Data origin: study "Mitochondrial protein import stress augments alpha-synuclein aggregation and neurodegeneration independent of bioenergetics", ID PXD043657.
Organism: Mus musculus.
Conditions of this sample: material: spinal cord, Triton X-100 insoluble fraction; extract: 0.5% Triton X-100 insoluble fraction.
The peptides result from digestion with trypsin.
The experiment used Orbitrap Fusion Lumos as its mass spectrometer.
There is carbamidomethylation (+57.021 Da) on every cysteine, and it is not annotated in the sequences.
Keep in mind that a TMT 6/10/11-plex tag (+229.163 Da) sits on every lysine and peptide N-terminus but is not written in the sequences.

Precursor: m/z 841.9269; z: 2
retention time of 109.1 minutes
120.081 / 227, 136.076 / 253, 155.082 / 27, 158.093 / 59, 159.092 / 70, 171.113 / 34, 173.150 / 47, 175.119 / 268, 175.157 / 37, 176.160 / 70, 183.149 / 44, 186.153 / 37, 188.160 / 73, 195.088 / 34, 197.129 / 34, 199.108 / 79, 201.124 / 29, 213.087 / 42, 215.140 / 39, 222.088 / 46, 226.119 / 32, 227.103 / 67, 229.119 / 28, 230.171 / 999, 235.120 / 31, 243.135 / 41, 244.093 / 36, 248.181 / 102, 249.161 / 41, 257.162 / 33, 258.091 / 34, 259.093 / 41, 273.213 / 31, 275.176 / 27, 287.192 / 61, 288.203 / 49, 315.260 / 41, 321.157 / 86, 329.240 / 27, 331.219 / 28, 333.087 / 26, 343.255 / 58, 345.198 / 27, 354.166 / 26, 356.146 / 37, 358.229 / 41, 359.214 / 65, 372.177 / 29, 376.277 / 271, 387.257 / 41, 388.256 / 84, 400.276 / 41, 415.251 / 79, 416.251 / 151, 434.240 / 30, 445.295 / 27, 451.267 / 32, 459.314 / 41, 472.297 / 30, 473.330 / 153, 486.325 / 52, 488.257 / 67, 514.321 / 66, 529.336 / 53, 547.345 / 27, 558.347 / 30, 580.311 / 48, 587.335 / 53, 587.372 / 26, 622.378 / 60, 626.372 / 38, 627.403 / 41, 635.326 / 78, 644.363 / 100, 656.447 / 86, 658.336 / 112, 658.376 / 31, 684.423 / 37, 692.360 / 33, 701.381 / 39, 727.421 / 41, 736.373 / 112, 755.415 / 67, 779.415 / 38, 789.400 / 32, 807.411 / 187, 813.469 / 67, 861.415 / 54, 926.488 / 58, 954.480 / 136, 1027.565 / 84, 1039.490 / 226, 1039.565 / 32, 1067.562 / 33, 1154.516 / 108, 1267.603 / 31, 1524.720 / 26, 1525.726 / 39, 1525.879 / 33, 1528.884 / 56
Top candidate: WIDGCLEELYR, almost certain
Modified residues: only the fixed ones
Molecular formula: C73[13C]4H116N17[15N]O22S
Matched intensity: 38%
From protein: Protein phosphatase 1 regulatory subunit 14A (Ppp1r14a, Q91VC7)
Residues: 55-65
Neutral mass: 1681.839 Da
Residues the ladder does not order: L6-E7, L9-Y10
Peak labels:
  136.076 immonium Y
  158.093 y1-NH3
  159.092 immonium W
  175.119 y1
  230.171 whole tag
  321.157 y2-NH3
  333.087 int(DGC)
  354.166 int(LEE-H2O)
  372.177 int(LEE)
  388.256 a1
  416.251 b1
  434.240 y3-NH3
  451.267 y3
  529.336 b2
  580.311 y4
  644.363 b3
  701.381 b4
  861.415 b5
  1039.490 y8
  1154.516 y9
  1267.603 y10
Another precursor seems to contribute: GQVLGEVDLVGIVR (2+, m/z 842.01): b2 415.251, b3 514.321, b4 627.403, y6 656.447, b5 684.423, b6 813.469, b8 1027.565